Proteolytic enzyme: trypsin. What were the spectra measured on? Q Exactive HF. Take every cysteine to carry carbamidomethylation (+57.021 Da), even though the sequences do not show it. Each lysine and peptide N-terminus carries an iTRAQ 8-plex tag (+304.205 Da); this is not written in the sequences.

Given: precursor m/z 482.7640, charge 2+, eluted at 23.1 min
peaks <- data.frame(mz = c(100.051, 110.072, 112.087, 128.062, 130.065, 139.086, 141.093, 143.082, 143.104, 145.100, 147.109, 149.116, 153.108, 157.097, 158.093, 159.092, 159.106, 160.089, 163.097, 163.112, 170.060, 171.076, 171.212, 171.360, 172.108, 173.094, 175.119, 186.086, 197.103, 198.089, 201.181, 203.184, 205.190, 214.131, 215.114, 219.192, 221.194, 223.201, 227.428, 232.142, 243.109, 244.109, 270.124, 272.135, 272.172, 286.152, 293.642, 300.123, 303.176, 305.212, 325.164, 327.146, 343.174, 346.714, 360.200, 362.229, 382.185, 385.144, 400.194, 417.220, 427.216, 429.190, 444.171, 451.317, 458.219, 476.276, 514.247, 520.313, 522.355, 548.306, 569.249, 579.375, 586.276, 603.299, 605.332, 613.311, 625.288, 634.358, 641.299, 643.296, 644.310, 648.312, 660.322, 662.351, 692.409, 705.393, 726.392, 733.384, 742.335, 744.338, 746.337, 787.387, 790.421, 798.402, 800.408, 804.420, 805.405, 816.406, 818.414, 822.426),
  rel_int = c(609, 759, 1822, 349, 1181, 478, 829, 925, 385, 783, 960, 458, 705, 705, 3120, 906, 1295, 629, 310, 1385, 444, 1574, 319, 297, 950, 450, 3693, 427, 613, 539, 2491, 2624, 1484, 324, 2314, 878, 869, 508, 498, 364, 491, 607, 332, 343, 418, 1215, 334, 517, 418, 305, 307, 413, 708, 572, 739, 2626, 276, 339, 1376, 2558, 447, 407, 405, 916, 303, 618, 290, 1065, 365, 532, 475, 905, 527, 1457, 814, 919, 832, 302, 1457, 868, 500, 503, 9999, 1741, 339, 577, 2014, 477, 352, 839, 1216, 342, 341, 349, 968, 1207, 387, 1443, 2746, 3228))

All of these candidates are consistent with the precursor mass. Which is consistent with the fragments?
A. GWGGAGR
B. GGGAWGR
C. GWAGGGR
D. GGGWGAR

GWGGAGR, choice A. Matched ions (b and y): 12 for A, 7 for B, 8 for C and 7 for D.

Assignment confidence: near certain
Interpreted peaks:
175.119 y1 +R
232.142 y2 +G
303.176 y3 +A
360.200 y4 +G
417.220 y5 +G
603.299 y6 +W
362.229 b1 +G
548.306 b2 +W
605.332 b3 +G
662.351 b4 +G
733.384 b5 +A
790.421 b6 +G
158.093 y1-NH3
214.131 y2-H2O
215.114 y2-NH3
286.152 y3-NH3
343.174 y4-NH3
400.194 y5-NH3
586.276 y6-NH3
293.642 y6-NH3++
520.313 a2
634.358 a4
705.393 a5
186.086 int(GGA)
243.109 int(GGAG)
112.087 imm(R-NH3)
159.092 imm(W)
305.212 intact tag